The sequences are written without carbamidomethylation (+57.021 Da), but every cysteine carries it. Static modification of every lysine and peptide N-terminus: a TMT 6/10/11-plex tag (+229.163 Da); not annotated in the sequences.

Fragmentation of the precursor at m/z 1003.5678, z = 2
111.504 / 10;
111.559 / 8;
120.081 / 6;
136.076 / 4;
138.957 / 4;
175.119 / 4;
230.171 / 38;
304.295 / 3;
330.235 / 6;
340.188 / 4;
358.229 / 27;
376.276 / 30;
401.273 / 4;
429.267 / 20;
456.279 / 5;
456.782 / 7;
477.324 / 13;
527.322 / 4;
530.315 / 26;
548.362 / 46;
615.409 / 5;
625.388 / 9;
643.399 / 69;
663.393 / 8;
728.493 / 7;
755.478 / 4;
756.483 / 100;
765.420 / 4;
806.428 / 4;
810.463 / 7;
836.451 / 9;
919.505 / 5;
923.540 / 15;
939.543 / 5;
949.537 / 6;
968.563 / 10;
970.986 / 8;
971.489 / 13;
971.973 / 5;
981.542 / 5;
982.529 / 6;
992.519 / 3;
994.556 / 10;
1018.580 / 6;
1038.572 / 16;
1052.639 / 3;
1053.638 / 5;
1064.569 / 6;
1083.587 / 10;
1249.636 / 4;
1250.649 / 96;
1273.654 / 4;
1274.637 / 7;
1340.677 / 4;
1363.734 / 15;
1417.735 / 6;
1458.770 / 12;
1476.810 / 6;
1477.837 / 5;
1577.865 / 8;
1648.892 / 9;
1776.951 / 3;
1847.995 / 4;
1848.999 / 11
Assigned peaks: y1 = 376.276, y2 = 477.324, y3 = 548.362, y4 = 663.393, y5 = 810.463, y6 = 923.540, y7 = 1038.572, y9 = 1250.649, y10 = 1363.734, y11 = 1476.810, y12 = 1577.865, y13 = 1648.892, b1 = 358.229, b2 = 429.267, b3 = 530.315, b4 = 643.399, b5 = 756.483, b7 = 968.563, b8 = 1083.587, b11 = 1458.770, b4-H2O = 625.388, a1 = 330.235, a2 = 401.273, a5 = 728.493, p-H2O^2 = 994.556, imm(F) = 120.081, cleaved tag = 230.171
Likeliest peptide: QATLIPDDIFDATK
Est. probability: 99%
Monoisotopic mass: 2005.1138 Da
Cleavages seen: 12 of 13
From protein: Leucine rich repeat containing 40 (Lrrc40, A0A8I6GL58)
Measured neutral mass: 2005.121 Da
Residues whose order the peaks leave open: P6-D7

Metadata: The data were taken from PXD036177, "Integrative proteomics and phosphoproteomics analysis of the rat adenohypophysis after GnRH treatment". Derived from Rattus norvegicus. The digestion used trypsin. MS/MS on Q Exactive HF, fragmentation by HCD.